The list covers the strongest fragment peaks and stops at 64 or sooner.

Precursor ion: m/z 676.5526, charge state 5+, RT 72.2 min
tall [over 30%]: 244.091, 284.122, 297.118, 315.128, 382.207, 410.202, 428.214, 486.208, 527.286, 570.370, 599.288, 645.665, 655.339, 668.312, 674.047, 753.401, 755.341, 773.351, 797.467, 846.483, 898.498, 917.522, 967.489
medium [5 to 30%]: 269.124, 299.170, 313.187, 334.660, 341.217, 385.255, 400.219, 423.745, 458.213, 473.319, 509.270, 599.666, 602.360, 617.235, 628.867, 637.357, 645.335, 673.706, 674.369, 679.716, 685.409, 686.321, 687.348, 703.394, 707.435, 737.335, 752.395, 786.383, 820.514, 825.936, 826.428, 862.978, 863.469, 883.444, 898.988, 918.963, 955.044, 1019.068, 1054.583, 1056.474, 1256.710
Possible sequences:
1. ENALVQMADGNQAQLAMSHLNGHKLHGKPIR, probability 99%
Mods: none | Calculated monoisotopic mass: 3377.7197 Da | Error: +2.0 ppm | Backbone bonds with an ion: 18 of 30 | Precursor neutral mass: 3377.727 Da
Identified fragments: 244.091 -> b2, 297.118 -> b3-H2O, 299.170 -> internal NAL, 313.187 -> internal AQL, 315.128 -> b3, 341.217 -> internal LVQ, 385.255 -> y3, 400.219 -> a4, 410.202 -> b4-H2O, 428.214 -> b4, 509.270 -> b5-H2O, 527.286 -> b5, 570.370 -> y5, 628.867 -> y11 2+, 655.339 -> b6, 679.716 -> y18 3+, 685.409 -> y12 2+, 703.394 -> y19 3+, 707.435 -> y6, 786.383 -> b7, 797.467 -> y14 2+, 820.514 -> y7, 862.978 -> y15 2+, 898.498 -> y16 2+, 955.044 -> y17 2+, 1019.068 -> y18 2+, 1054.583 -> y19 2+, 1256.710 -> y11

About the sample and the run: Source species: Homo sapiens. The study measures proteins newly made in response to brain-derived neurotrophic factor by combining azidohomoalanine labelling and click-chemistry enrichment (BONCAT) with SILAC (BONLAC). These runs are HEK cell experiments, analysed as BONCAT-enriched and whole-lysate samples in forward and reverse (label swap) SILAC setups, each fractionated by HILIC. Sample details: material: cultured cells; fraction: HILIC fraction 14. Proteolytic enzyme: trypsin. Fragmentation type: HCD.